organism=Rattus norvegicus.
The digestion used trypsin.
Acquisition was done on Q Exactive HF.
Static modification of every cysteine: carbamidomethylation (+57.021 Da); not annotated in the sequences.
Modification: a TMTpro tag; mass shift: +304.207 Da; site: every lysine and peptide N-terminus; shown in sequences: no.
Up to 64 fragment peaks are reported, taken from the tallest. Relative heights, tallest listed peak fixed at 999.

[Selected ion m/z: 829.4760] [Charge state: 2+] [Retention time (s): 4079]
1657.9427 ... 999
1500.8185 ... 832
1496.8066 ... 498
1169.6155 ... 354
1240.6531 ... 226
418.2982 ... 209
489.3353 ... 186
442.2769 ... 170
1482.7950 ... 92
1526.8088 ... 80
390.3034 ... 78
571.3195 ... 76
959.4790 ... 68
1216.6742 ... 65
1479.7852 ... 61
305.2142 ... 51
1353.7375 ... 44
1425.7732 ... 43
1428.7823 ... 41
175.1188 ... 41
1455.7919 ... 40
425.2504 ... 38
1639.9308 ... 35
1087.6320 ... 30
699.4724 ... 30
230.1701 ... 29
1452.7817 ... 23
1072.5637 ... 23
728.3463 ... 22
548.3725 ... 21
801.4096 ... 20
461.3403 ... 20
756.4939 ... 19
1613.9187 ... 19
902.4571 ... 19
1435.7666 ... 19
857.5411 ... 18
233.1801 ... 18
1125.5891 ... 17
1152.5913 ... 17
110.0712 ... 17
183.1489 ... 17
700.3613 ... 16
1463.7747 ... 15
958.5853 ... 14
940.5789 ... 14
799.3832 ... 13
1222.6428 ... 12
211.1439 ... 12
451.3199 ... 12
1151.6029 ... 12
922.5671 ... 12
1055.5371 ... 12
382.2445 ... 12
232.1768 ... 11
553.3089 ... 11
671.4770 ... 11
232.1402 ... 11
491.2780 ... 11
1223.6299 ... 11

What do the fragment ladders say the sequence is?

The precursor has m/z 829.4760 and charge 2+, which gives a neutral mass of 1656.937 Da.

We read the y series from the C-terminus, starting from water plus a proton (19.018):
y1 175.1188: +156.1010 = R
y2 232.1402: +57.0214 = G
y4 442.2769: +210.1367 = a gap that could be L/I + P
y5 571.3195: +129.0426 = E
y6 700.3613: +129.0418 = E
y7 801.4096: +101.0483 = T
y8 902.4571: +101.0475 = T
y9 959.4790: +57.0219 = G
y10 1072.5637: +113.0847 = L/I
y11 1169.6155: +97.0518 = P
y12 1240.6531: +71.0376 = A
Mass difference, last y ion to MH+: 417.29 = L/I with the terminal +304.21

The b ions, taken from the N-terminus, build up from a proton (1.007):
b1 418.2982: +417.2909 = L/I with the terminal +304.21
b2 489.3353: +71.0371 = A
b4 699.4724: +210.1371 = a gap that could be L/I + P
b5 756.4939: +57.0215 = G
b6 857.5411: +101.0472 = T
b7 958.5853: +101.0442 = T
b8 1087.6320: +129.0467 = E
b9 1216.6742: +129.0422 = E

The steps fix LAPLGTTEE<gap 210.1367>GR, where a mass stands for residues that they leave open. L = Leu or Ile.

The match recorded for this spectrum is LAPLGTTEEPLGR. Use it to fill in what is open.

- PL: calculated 210.137, observed 210.1367
Its calculated mass is 1656.937 Da, and the precursor gives 1656.937.

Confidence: confident
Marked peaks:
* 175.1188 = y(1)
* 232.1402 = y(2)
* 305.2142 = intact tag
* 390.3034 = a(1)
* 418.2982 = b(1)
* 425.2504 = y(4)-NH3
* 442.2769 = y(4)
* 461.3403 = a(2)
* 489.3353 = b(2)
* 553.3089 = y(5)-H2O
* 571.3195 = y(5)
* 671.4770 = a(4)
* 699.4724 = b(4)
* 700.3613 = y(6)
* 756.4939 = b(5)
* 801.4096 = y(7)
* 857.5411 = b(6)
* 902.4571 = y(8)
* 940.5789 = b(7)-H2O
* 958.5853 = b(7)
* 959.4790 = y(9)
* 1055.5371 = y(10)-NH3
* 1072.5637 = y(10)
* 1087.6320 = b(8)
* 1151.6029 = y(11)-H2O
* 1152.5913 = y(11)-NH3
* 1169.6155 = y(11)
* 1216.6742 = b(9)
* 1222.6428 = y(12)-H2O
* 1223.6299 = y(12)-NH3
* 1240.6531 = y(12)
* 1657.9427 = parent